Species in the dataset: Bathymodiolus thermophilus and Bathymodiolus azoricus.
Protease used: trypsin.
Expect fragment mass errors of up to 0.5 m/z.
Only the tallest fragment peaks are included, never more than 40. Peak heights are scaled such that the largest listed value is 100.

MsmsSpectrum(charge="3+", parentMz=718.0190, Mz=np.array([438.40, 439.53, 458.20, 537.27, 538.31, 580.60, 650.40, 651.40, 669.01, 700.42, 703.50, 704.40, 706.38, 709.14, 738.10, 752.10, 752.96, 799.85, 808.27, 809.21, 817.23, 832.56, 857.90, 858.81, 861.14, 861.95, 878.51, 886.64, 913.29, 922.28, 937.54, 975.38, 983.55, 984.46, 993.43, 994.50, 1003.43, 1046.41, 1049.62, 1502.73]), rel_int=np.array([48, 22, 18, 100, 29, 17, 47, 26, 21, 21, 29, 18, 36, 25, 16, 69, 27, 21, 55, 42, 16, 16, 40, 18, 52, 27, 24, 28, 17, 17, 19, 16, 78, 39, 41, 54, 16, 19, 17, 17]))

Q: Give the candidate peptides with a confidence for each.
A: SVSSAGDVNGDGLDDLIVGAYK
Confidence in the match: very high, 99%

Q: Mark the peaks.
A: 537.27 y5, 983.55 y20^2, 752.10 b16^2, 808.27 b17^2, 994.50 b21-H2O^2, 861.14 y17^2, 438.40 y4, 650.40 y6, 993.43 y9, 857.90 b18^2, 703.50 b8, 538.31 y5 iso1, 886.64 b19^2, 651.40 y6 iso1, 878.51 y8, 1046.41 b12, 704.40 b8 iso1, 1502.73 b16, 580.60 b13^2, 922.28 b20^2, 832.56 y16^2, 1003.43 b21^2, 817.23 b9, 975.38 y9-H2O or y20-NH3^2

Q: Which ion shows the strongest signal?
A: m/z 537.27 is assigned as y5, that is, the last 5 residues (VGAYK), charge 1+.